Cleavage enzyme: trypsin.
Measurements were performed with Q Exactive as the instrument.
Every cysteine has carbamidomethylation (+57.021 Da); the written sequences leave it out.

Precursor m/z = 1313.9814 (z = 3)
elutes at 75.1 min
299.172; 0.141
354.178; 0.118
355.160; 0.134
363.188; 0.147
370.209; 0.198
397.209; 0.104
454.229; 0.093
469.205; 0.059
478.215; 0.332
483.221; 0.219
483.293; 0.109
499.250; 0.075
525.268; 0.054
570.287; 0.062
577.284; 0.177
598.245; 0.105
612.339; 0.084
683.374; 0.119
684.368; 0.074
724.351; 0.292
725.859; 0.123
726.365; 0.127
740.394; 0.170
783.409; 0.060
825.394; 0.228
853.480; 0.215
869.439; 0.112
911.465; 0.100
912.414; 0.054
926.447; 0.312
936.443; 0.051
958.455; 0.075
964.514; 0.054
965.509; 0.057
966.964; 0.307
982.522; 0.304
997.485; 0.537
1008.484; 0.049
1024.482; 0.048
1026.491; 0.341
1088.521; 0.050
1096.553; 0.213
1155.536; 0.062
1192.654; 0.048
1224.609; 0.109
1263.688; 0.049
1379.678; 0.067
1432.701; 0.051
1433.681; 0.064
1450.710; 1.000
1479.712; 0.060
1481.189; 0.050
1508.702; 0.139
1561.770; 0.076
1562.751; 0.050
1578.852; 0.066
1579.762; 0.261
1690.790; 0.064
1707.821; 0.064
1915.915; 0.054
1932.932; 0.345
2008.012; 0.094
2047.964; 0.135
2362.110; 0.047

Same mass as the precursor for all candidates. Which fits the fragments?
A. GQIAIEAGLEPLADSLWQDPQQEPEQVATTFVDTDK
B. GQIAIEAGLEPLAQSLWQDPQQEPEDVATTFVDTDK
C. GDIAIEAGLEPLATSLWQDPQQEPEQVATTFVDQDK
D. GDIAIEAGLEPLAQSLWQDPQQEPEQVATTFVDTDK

A fits best. The b and y ion matches total 33 for A, 20 for B, 1 for C and 22 for D.

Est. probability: 99%
Fragment assignments: 363.188 y3; 478.215 y4; 577.284 y5; 724.351 y6; 825.394 y7; 926.447 y8; 997.485 y9; 499.250 y9^2; 1096.553 y10; 1224.609 y11; 1450.710 y13; 725.859 y13^2; 1579.762 y14; 1707.821 y15; 1932.932 y17; 966.964 y17^2; 2047.964 y18; 1024.482 y18^2; 1088.521 y19^2; 2362.110 y20; 1479.712 y26^2; 299.172 b3; 370.209 b4; 483.293 b5; 612.339 b6; 683.374 b7; 740.394 b8; 853.480 b9; 982.522 b10; 1192.654 b12; 1263.688 b13; 1578.852 b16; 2008.012 b19; 1432.701 y13-18; 1433.681 y13-17; 1690.790 y15-17; 1915.915 y17-17; 958.455 y17-17^2; 964.514 b10-18; 965.509 b10-17; 354.178 internal-PQQ; 355.160 internal-QEP; 397.209 internal-GLEP; 454.229 internal-PEQV; 469.205 internal-QDPQ; 483.221 internal-PQQE; 525.268 internal-PEQVA; 684.368 b7+i; 726.365 y13^2+i